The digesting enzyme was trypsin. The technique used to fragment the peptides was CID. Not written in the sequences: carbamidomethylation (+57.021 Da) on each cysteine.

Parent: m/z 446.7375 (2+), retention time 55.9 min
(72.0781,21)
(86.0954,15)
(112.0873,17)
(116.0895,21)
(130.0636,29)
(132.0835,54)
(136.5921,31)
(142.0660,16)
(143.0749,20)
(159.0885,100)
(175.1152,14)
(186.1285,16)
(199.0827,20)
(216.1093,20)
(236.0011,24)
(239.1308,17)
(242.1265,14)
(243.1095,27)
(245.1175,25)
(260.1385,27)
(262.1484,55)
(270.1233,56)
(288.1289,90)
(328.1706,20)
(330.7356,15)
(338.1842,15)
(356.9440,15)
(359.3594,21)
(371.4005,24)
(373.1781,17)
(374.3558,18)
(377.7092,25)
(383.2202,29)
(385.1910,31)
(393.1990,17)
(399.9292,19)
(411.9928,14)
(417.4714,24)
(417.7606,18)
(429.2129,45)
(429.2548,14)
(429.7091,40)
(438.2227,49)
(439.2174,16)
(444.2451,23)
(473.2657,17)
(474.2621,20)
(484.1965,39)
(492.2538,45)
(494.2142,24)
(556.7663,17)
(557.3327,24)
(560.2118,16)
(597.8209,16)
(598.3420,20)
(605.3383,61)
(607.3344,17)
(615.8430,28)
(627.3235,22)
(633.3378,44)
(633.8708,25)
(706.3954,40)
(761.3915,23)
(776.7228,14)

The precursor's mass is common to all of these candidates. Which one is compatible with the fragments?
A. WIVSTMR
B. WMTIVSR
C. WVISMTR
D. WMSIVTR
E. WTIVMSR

Best fit: E

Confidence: 0.99
Annotated peaks: 72.0781: Imm-V; 86.0954: Imm-L/I; 112.0873: Imm-R-NH3; 159.0885: a1; 175.1152: y1; 245.1175: y2-NH3; 260.1385: a2; 262.1484: y2; 270.1233: b2-H2O; 288.1289: b2; 393.1990: y3; 438.2227: p-NH3++; 492.2538: y4; 605.3383: y5; 706.3954: y6